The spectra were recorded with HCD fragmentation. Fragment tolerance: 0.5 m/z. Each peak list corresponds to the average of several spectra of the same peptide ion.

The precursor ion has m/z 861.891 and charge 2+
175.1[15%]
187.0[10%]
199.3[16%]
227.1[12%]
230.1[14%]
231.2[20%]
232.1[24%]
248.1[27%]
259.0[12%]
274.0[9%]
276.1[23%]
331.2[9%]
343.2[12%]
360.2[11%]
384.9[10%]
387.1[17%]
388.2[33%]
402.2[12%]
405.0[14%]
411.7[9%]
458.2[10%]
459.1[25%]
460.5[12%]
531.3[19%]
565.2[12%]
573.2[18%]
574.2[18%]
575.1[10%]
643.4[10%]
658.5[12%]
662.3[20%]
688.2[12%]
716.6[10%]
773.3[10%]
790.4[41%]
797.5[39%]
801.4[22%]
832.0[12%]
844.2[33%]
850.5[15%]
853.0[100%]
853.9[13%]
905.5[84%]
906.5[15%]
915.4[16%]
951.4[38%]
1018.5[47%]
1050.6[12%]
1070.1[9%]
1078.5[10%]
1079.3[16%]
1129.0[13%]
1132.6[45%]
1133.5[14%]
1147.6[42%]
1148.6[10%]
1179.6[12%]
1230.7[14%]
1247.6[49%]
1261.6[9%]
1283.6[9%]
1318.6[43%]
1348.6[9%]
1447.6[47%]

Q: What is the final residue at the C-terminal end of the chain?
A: R = arginine.

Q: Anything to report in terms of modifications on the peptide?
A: No, none to report.

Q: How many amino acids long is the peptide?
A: 15 residues.

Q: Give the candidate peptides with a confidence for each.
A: QFEADNIDQMEAVGR - very strong, 99%

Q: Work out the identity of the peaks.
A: 853.0 parent-H2O^2+, 905.5 y8, 1247.6 y11, 1018.5 y9, 1447.6 y13, 1132.6 y10, 1318.6 y12, 790.4 y7, 388.2 b3-NH3, 248.1 a2, 459.1 b4-NH3, 232.1 y2, 276.1 b2, 801.4 b7-NH3, 662.3 y6, 531.3 y5, 573.2 b5-H2O, 387.1 b3-H2O, 915.4 b8-H2O, 906.5 y8 iso1, 175.1 y1, 1133.5 y10 iso1, 259.0 b2-NH3, 402.2 y4, 688.2 b6-NH3, 458.2 b4-H2O, 331.2 y3

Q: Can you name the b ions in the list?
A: b2.

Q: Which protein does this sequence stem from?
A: Stress response kinase A (srkA, P0C0K3), residues 113 to 127.

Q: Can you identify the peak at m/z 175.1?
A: m/z 175.1 is due to y1, that is, the last residue (R), charge 1+.

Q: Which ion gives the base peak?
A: m/z 853.0 represents parent-H2O^2+, namely the whole peptide after loss of water.